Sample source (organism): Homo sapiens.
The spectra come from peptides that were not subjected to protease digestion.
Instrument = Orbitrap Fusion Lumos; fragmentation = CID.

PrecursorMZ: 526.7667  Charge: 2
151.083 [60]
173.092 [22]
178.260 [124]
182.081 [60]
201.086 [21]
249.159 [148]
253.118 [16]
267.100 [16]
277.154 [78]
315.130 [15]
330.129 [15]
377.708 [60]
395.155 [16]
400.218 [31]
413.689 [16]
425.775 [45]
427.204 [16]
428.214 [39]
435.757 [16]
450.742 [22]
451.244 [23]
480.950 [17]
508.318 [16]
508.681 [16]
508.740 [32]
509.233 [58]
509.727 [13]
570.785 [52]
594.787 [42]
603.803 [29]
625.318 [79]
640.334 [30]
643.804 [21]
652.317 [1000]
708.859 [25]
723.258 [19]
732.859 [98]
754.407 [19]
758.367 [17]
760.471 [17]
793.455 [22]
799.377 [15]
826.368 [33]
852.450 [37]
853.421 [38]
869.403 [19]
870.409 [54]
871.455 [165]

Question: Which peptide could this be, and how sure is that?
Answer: AENISKDLY
Conf.: 0.99

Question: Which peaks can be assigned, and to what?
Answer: 173.092 -> a2, 182.081 -> y1, 201.086 -> b2, 277.154 -> y2-H2O, 315.130 -> b3, 400.218 -> a4, 428.214 -> b4, 625.318 -> y5, 758.367 -> b7, 852.450 -> y7, 871.455 -> b8

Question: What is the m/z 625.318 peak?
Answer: The peak at m/z 625.318 is assigned to y5, which represents the last 5 residues (SKDLY), charge 1+.

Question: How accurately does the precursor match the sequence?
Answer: Compared with the calculated m/z (526.7666), the error amounts to +0.2 ppm.

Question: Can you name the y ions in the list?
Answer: y1, y5 and y7.